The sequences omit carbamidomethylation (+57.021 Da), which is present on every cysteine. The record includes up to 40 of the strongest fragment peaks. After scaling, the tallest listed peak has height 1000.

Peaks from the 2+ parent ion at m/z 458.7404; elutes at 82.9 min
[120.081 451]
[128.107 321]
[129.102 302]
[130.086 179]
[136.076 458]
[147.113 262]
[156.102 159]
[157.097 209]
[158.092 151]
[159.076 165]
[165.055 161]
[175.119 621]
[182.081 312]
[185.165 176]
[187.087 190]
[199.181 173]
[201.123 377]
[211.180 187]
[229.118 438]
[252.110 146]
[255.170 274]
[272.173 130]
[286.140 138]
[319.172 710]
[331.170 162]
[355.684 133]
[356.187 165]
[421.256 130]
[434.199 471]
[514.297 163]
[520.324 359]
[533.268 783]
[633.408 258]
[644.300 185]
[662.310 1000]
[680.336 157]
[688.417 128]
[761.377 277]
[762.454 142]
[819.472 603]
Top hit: (ac)-LVEVDSGR
Confidence: 85%
Also possible: nothing close
Elemental formula: C38H65N11O15
Monoisotopic mass: 915.4662 Da
Precursor mass error: +0.1 ppm
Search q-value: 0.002
Protein: Lamin-B1 (LMNB1, P20700)
Location: 227-234
Species: Homo sapiens
Identified fragments: 175.12 -> y1; 319.17 -> y3; 434.20 -> y4; 533.27 -> y5; 662.31 -> y6; 761.38 -> y7; 156.10 -> b1; 255.17 -> b2; 158.09 -> y1-17; 644.30 -> y6-18; 128.11 -> a1; 201.12 -> VE-28 internal; 229.12 -> VE internal

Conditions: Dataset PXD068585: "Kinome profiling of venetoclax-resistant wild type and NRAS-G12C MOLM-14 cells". Taxonomy: Homo sapiens. Sample details: strain: MOLM-14; material: cells; genotype: NRAS G12C; extract: multiplexed kinase inhibitor bead enrichment. The digest was prepared with trypsin. The instrument in this experiment was Q Exactive HF; ions were fragmented by HCD.